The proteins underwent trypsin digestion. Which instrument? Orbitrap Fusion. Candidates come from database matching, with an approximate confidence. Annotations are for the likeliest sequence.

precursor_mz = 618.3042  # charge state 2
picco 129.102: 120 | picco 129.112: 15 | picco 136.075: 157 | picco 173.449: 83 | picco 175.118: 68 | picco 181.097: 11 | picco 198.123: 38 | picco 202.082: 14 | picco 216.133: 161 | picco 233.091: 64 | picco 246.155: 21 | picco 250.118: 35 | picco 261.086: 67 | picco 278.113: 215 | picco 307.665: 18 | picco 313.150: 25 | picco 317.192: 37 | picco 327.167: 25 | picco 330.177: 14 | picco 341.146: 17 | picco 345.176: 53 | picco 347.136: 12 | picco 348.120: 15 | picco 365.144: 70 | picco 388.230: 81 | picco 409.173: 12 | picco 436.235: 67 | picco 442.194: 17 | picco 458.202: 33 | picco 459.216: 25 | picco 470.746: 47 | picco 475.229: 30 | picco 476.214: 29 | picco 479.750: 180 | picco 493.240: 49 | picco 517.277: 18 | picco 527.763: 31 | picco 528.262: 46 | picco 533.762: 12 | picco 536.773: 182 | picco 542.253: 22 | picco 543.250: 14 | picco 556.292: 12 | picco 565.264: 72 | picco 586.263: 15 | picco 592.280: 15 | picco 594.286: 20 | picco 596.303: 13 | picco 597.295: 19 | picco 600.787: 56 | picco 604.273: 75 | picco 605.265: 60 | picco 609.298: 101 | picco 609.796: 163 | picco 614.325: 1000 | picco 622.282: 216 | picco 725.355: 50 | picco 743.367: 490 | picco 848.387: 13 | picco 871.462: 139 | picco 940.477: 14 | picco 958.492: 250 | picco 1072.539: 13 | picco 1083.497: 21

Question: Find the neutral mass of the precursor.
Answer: Multiplying (m/z − 1.00728) by 2 gives a neutral mass of 1234.594 Da.

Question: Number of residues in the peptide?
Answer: Peptide length = 11 residues.

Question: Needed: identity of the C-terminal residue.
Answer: R, that is, arginine.

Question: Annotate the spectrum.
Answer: 175.118 is y(1) +R | 246.155 is y(2) +A | 317.192 is y(3) +A | 388.230 is y(4) +A | 517.277 is y(5) +E | 614.325 is y(6) +P | 307.665 is y(6)++ | 743.367 is y(7) +E | 871.462 is y(8) +K | 436.235 is y(8)++ | 958.492 is y(9) +S | 479.750 is y(9)++ | 1072.539 is y(10) +N | 536.773 is y(10)++ | 278.113 is b(2) +YN | 365.144 is b(3) +S | 493.240 is b(4) +K | 622.282 is b(5) +E | 597.295 is y(6)-NH3 | 725.355 is y(7)-H2O | 940.477 is y(9)-H2O | 470.746 is y(9)-H2O++ | 527.763 is y(10)-H2O++ | 528.262 is y(10)-NH3++ | 261.086 is b(2)-NH3 | 347.136 is b(3)-H2O | 348.120 is b(3)-NH3 | 475.229 is b(4)-H2O | 476.214 is b(4)-NH3 | 604.273 is b(5)-H2O | 250.118 is a(2) | 594.286 is a(5) | 609.298 is precursor-H2O++ | 609.796 is precursor-NH3++ | 198.123 is int(SK-H2O) | 202.082 is int(NS) | 216.133 is int(SK) | 327.167 is int(SKE-H2O) | 330.177 is int(NSK) | 345.176 is int(SKE) | 459.216 is int(NSKE) | 129.112 is immonium R | 136.075 is immonium Y

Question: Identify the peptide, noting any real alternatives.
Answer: YNSKEPEAAAR (99%)

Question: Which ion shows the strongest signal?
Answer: mz=614.325; ion=y(6); description=the last 6 residues (PEAAAR), charge 1+

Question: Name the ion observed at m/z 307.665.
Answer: m/z 307.665 is due to y(6)++, that is, the last 6 residues (PEAAAR), charge 2+.